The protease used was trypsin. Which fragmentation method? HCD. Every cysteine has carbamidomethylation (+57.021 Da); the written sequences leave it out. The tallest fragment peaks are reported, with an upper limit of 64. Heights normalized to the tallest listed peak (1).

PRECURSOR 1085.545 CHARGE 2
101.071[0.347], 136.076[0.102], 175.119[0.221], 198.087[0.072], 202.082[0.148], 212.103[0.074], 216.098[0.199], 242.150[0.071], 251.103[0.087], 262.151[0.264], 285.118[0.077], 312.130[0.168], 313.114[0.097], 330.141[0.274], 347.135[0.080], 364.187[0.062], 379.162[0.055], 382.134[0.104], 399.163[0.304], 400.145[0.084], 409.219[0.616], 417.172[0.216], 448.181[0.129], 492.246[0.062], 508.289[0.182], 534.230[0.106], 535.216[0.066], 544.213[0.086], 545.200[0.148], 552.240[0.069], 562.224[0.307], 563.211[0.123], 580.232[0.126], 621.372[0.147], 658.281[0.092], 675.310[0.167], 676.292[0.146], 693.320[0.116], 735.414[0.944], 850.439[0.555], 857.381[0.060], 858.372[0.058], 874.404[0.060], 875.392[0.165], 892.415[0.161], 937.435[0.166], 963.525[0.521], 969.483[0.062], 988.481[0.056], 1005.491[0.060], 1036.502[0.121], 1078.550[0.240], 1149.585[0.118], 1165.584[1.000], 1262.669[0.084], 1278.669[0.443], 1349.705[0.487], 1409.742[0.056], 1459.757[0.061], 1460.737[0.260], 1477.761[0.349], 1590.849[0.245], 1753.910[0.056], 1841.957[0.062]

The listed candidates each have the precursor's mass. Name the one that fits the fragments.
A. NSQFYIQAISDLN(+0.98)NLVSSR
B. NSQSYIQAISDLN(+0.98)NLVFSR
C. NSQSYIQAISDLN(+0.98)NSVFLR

B, which is NSQSYIQAISDLN(+0.98)NLVFSR. b and y ions matched in the spectrum: 4 for A, 22 for B and 19 for C.

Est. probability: 0.95
Labelled peaks: immonium Q 101.071; immonium Y 136.076; y(1) 175.119; int. SQ-H2O 198.087; b(2) 202.082; int. SQ 216.098; int. IQ 242.150; int. SY 251.103; y(2) 262.151; b(3)-H2O 312.130; b(3)-NH3 313.114; b(3) 330.141; int. SYI 364.187; int. QSY 379.162; b(4)-H2O 399.163; b(4)-NH3 400.145; y(3) 409.219; b(4) 417.172; int. QSYI 492.246; y(4) 508.289; a(5) 552.240; b(5)-H2O 562.224; b(5)-NH3 563.211; b(5) 580.232; y(5) 621.372; b(6)-H2O 675.310; b(6)-NH3 676.292; b(6) 693.320; y(6) 735.414; y(7) 850.439; b(8)-H2O 874.404; b(8)-NH3 875.392; b(8) 892.415; y(8) 963.525; b(9)-NH3 988.481; b(9) 1005.491; y(9) 1078.550; y(10) 1165.584; y(11) 1278.669; y(12) 1349.705; y(13)-H2O 1459.757; y(13)-NH3 1460.737; y(13) 1477.761; y(14) 1590.849; y(15) 1753.910